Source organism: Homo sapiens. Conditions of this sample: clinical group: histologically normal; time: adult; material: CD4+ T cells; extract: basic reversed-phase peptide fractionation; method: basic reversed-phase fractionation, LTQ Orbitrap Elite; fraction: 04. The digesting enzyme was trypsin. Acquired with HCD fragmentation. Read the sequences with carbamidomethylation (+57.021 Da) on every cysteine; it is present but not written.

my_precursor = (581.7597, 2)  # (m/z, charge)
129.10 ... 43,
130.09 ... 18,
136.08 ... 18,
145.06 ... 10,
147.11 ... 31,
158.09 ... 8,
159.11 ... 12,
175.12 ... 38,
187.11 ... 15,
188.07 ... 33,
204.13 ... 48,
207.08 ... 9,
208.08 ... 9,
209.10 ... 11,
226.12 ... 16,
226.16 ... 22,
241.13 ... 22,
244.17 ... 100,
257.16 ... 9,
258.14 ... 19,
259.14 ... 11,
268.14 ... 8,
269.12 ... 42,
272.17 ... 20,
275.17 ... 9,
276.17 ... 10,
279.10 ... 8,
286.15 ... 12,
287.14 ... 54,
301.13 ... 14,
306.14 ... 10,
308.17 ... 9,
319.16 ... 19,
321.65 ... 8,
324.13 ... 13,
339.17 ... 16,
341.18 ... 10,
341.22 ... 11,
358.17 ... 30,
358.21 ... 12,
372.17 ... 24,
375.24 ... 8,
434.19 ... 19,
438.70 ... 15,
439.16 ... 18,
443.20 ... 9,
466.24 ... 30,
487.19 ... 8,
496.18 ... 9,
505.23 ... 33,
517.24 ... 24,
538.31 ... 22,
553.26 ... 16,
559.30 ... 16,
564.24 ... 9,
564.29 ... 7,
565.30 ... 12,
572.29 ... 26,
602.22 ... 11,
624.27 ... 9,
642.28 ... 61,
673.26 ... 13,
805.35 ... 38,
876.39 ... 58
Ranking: {"[Carbamyl]-GSVAYHADDGK": "firm"}
Modifications: carbamylation on the N-terminus
Intensity explained: 55%
Bonds covered: 9 of 10
Protein: SPRY domain-containing protein 3 (SPRYD3, Q8NCJ5)
Observed mass: 1161.505 Da
Stretches of unproven order: G1-S2
Fragment assignments:
147.11,y1
204.13,y2
319.16,y3
434.19,y4
505.23,y5
642.28,y6
321.65,y6++
805.35,y7
876.39,y8
438.70,y8++
188.07,b2
287.14,b3
358.17,b4
129.10,y1-H2O
130.09,y1-NH3
187.11,y2-NH3
624.27,y6-H2O
269.12,b3-H2O
259.14,a3
209.10,internal HA
258.14,internal SVA
301.13,internal YH
324.13,internal HAD
372.17,internal AYH
439.16,internal HADD
443.20,internal AYHA
487.19,internal YHAD
136.08,imm(Y)